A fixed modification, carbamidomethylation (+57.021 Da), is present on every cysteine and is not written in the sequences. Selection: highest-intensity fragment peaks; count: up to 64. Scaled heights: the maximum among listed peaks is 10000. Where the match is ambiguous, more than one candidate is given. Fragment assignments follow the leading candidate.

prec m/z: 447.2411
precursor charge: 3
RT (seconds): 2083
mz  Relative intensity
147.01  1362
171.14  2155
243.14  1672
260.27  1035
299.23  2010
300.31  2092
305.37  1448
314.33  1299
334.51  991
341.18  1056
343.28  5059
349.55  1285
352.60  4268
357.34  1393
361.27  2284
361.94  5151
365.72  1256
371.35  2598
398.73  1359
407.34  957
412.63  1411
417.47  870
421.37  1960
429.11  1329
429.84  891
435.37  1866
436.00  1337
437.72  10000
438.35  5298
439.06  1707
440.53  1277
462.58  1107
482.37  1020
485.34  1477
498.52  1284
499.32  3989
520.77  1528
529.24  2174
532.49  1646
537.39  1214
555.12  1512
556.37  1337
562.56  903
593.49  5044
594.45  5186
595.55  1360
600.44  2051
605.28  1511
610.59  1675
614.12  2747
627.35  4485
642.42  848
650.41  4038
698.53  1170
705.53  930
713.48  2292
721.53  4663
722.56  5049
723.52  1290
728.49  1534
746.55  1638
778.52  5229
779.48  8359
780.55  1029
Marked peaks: y2 +FK[Label:13C(6)] = 300.31, y3 +A = 371.35, y4 +Q = 499.32, y5 +Q = 627.35, y5^2 = 314.33, y6 +A = 698.53, y9^2 +HDI = 532.49, y10^2 +Y = 614.12, b4 = 529.24, b5 +I = 642.42, b6 +A = 713.48, b6^2 = 357.34, b7^2 +Q = 421.37, b8^2 +Q = 485.34, b9^2 +A = 520.77, b10^2 +F = 594.45, y4-NH3 = 482.37
Suggested sequence: LYHDIAQQAFK[Label:13C(6)] (99%)
Molecular formula: C56[13C]6H92N16O17
Calculated monoisotopic mass: 1338.7028 Da
Precursor error: -1.0 ppm
Explained intensity: 25%
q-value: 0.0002
Organism: Mus musculus

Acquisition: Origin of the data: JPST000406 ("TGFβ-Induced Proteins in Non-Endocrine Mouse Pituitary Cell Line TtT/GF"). The specimen is from Mus musculus. Sample details: strain: TtT/GF; material: cultured cells; silac mix: vehicle (light) and SB431542 TGFβ receptor I inhibitor (heavy); fraction: fraction 21. Digestion: trypsin. Acquisition was done on LTQ Orbitrap. Expect fragment mass errors of up to 0.5 m/z.